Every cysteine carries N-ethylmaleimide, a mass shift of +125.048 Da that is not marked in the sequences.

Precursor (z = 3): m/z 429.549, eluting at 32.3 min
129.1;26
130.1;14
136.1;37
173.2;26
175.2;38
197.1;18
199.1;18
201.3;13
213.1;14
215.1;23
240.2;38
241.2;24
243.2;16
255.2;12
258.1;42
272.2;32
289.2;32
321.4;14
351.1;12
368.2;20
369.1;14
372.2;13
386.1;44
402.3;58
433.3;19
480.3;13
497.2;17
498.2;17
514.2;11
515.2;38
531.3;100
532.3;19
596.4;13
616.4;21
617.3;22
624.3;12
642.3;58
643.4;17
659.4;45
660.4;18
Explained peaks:
- y1-H2O, 129.1
- b2-H2O, 240.2
- y2-NH3, 243.2
- b2, 258.1
- b6 2+, 386.1
- b4-H2O, 497.2
- b8 2+, 514.2
- b4 or y8 2+, 515.2
Best match: QEEQQQQQLK (0.90); alternatively QEQQENPGTKK (0.05)
More than one peptide fits the precursor and some of the fragments.
Monoisotopic mass: 1285.6262 Da
Explained intensity: 22%
Bonds covered: 3 of 9

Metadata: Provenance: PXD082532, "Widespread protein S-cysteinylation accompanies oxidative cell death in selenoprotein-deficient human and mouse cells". Organisms in this study: Homo sapiens and Mus musculus. Sample conditions: extract: in-gel tryptic digest. enzyme=trypsin. Instrument used: Orbitrap Fusion Lumos. Fragmentation used: HCD. Low-resolution MS/MS; allow 0.5 m/z on fragment masses.